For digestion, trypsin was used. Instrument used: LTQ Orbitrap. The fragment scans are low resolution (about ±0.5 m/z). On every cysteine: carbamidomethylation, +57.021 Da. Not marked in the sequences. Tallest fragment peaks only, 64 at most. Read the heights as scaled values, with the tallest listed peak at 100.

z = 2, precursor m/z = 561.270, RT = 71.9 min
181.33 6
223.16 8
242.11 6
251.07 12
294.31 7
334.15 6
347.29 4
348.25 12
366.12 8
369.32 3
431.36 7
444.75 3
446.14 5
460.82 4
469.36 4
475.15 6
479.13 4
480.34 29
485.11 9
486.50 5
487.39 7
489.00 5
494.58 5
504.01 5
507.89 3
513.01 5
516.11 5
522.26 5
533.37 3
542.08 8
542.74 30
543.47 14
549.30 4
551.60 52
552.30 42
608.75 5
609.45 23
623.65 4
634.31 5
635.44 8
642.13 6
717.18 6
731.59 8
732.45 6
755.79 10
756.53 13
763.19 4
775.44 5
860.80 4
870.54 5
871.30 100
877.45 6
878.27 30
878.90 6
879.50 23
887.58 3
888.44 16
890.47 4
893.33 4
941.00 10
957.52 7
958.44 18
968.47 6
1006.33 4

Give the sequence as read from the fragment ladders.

Precursor m/z = 561.270, charge = 2+, neutral mass = 1120.525 Da.

The y ladder begins at 19.018 (water plus a proton) and is read from the C-terminus:
y(n) 181.33: +162.31 = an open gap
y(n) 294.31: +112.98 = L/I
y(n) 480.34: +186.03 = W
y(n) 609.45: +129.11 = E
y(n) 756.53: +147.08 = F
y(n) 871.30: +114.77 = D
y(n) 958.44: +87.14 = S
End of the y ladder to MH+: 163.09 = Y

b series, read from the N-terminus, beginning at a proton (1.007):
b2 251.07: +250.06 = a gap consistent with H + L/I, or S + Y
b3 366.12: +115.05 = D
b5 642.13: +276.01 = a gap consistent with E + F, or E + M(+15.99), or L/I + Y
The gap from the last b ion to the whole peptide (MH+, less water) is 461.39, which corresponds to an open gap

That gives YSDFEWL[162.31]; these steps do not settle the rest. L stands for leucine or isoleucine, which have the same mass.

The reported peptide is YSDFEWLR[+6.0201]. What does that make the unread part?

162.31 Da is R[+6.0201], whose residues add up to 162.121.
Calculated mass 1120.528 Da; observed 1120.525 Da.

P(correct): 99%
Marked peaks:
181.33: y1
223.16: a2
251.07: b2
294.31: y2
348.25: b3-H2O
366.12: b3
480.34: y3
485.11: a4
552.30: prec-H2O^2
609.45: y4
642.13: b5
756.53: y5
871.30: y6
958.44: y7